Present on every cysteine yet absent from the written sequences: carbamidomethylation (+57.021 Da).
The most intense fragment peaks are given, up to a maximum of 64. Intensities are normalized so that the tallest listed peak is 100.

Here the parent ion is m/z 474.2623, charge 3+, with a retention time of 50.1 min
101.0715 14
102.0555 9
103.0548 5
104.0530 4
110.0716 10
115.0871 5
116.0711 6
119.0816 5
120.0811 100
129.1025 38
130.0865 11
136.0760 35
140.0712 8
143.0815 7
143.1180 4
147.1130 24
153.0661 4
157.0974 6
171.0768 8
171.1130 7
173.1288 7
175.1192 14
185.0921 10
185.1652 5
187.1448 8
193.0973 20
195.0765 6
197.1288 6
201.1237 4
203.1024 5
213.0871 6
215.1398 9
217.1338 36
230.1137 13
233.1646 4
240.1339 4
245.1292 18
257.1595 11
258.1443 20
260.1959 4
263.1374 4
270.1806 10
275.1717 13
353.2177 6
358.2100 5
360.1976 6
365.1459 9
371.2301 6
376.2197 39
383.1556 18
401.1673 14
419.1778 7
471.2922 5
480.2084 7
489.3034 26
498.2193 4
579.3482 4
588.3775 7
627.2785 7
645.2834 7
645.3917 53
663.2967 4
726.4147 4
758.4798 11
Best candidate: ETSTPFIGVITQK 99%
Molecular formula: C64H105N15O21; Monoisotopic mass: 1419.7609 Da; Measured neutral mass: 1419.765 Da
Peak annotations: 147.1130 -> y_1+, 275.1717 -> y_2+, 376.2197 -> y_3+, 489.3034 -> y_4+, 588.3775 -> y_5+, 645.3917 -> y_6+, 758.4798 -> y_7+, 419.1778 -> b_4+, 663.2967 -> b_6+, 129.1025 -> y_1-H2O+, 130.0865 -> y_1-NH3+, 257.1595 -> y_2-H2O+, 258.1443 -> y_2-NH3+, 358.2100 -> y_3-H2O+, 471.2922 -> y_4-H2O+, 371.2301 -> y_7-NH3++, 213.0871 -> b_2-H2O+, 401.1673 -> b_4-H2O+, 498.2193 -> b_5-H2O+, 645.2834 -> b_6-H2O+, 102.0555 -> a_1+, 203.1024 -> a_2+, 143.1180 -> internal IG-CO, 157.0974 -> internal GV, 171.1130 -> internal IG, 187.1448 -> internal IT-CO, 197.1288 -> internal IT-H2O, 215.1398 -> internal IT, 217.1338 -> internal PF-CO, 230.1137 -> internal TQ, 245.1292 -> internal PF, 270.1806 -> internal IGV, 101.0715 -> immonium Q, 120.0811 -> immonium F

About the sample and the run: Digestion: trypsin. The peptide ions were fragmented by HCD.